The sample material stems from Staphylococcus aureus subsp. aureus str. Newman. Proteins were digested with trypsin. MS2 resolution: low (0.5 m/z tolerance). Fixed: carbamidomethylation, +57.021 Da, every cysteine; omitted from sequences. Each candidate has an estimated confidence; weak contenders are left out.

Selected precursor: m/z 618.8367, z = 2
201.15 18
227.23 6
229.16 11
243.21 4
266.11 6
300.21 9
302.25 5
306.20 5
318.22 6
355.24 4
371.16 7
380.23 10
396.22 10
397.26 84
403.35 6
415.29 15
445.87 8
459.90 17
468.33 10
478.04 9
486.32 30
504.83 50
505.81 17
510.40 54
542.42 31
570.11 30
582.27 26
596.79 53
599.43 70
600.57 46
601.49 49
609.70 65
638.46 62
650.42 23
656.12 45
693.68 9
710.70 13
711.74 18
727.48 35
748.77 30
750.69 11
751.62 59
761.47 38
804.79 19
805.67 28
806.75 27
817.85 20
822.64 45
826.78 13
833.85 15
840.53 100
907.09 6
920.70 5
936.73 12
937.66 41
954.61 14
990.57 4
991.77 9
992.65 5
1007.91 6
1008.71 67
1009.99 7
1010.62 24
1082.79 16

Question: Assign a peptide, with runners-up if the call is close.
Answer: DIADALQINQK[Label:13C(6)15N(2)]
Chance of being right: 99%
Close rivals: none in contention

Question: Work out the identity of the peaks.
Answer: a2 at 201.15 | b2 at 229.16 | b3 at 300.21 | y3-17 at 380.23 | y3 or b4-18 at 397.26 | b4 at 415.29 | b5-18 at 468.33 | b5 at 486.32 | y9^2 at 504.83 | y4 at 510.40 | b6 at 599.43 | precursor-18^2 at 609.70 | y5 at 638.46 | b7 at 727.48 | y6 at 751.62 | y7-17 at 805.67 | y7 at 822.64 | b8 at 840.53 | y8-17 at 920.70 | y8 at 937.66 | b9 at 954.61 | y9-18 at 990.57 | y9 at 1008.71 | b10 at 1082.79

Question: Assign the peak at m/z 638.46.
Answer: The ion y5 accounts for m/z 638.46: the last 5 residues (QINQK), charge 1+.

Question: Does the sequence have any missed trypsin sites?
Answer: No.

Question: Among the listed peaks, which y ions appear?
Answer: y4, y5, y6, y7, y8 and y9.

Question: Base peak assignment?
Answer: m/z 840.53 is labelled b8, which refers to the first 8 residues (DIADALQI), charge 1+.